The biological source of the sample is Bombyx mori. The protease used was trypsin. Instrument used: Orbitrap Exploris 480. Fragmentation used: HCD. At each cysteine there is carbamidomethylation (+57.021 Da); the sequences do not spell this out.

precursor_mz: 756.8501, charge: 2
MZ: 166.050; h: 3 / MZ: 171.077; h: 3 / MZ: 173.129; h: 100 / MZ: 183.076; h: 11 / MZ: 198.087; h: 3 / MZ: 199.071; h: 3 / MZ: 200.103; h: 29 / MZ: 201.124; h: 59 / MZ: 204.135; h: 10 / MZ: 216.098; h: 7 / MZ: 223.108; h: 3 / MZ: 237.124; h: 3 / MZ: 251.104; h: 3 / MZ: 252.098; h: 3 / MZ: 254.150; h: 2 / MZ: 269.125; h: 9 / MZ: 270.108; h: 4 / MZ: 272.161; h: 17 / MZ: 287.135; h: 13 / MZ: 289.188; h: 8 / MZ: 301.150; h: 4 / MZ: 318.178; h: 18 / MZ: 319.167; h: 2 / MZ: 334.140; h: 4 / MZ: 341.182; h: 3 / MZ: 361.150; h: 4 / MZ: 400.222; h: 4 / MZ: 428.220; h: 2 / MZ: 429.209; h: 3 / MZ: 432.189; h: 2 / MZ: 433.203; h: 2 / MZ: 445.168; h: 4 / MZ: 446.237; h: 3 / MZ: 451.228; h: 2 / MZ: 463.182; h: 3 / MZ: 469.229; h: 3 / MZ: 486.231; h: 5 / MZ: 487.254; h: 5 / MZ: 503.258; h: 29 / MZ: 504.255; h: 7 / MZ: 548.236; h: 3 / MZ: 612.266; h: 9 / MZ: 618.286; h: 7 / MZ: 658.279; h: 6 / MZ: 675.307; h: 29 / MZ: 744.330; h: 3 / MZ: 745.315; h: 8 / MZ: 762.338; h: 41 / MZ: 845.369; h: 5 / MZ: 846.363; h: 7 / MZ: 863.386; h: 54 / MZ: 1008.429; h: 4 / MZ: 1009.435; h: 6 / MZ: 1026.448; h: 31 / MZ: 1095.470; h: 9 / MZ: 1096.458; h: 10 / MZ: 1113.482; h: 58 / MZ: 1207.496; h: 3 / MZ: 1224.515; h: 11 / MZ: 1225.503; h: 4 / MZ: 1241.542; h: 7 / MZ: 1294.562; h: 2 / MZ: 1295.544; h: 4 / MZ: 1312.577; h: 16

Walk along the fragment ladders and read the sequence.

Precursor m/z = 756.8501, charge = 2+, neutral mass = 1511.686 Da.

y series, read from the C-terminus, starting from water plus a proton (19.018):
y2 204.135: +185.117 = a gap (could be G + K, in either order)
y3 318.178: +114.043 = N
y4 446.237: +128.059 = Q
y5 503.258: +57.021 = G
y6 618.286: +115.028 = possibly D
y7 675.307: +57.021 = G
y8 762.338: +87.031 = S
y9 863.386: +101.048 = T
y10 1026.448: +163.062 = Y
y11 1113.482: +87.034 = S
y12 1241.542: +128.060 = Q
y13 1312.577: +71.035 = A
Delta (MH+ - last y): 200.12 = a gap (could be L/I + S, or T + V, in either order)

b series, read from the N-terminus, starting from a proton (1.007):
b2 201.124: +200.117 = a gap (could be L/I + S, or T + V, in either order)
b3 272.161: +71.037 = A
b4 400.222: +128.061 = Q
b5 487.254: +87.032 = S

Combined: [200.117 Da]AQSYTSG[115.028 Da]GQN[185.117 Da]. These steps give only the mass of each gap.

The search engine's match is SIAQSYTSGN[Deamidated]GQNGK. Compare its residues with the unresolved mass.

Gap 200.117 -> SI (200.116)
Gap 115.028 -> N[Deamidated] (115.027)
Gap 185.117 -> GK (185.116)
Whole peptide: calculated 1511.685 Da, measured 1511.686.

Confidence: high, 99%
Identified fragments: 173.129 a2; 198.087 int(QS-H2O); 200.103 int(AQ); 201.124 b2; 204.135 y2; 216.098 int(QS); 223.108 int(SY-CO); 251.104 int(SY); 254.150 b3-H2O; 269.125 int(AQS-H2O); 272.161 b3; 287.135 int(AQS); 301.150 y3-NH3; 318.178 y3; 400.222 b4; 429.209 y4-NH3; 446.237 y4; 486.231 y5-NH3; 487.254 b5; 503.258 y5; 548.236 y11-H2O^2+; 612.266 y12-H2O^2+; 618.286 y6; 658.279 y7-NH3; 675.307 y7; 744.330 y8-H2O; 745.315 y8-NH3; 762.338 y8; 845.369 y9-H2O; 846.363 y9-NH3; 863.386 y9; 1026.448 y10; 1095.470 y11-H2O; 1096.458 y11-NH3; 1113.482 y11; 1224.515 y12-NH3; 1241.542 y12; 1294.562 y13-H2O; 1295.544 y13-NH3; 1312.577 y13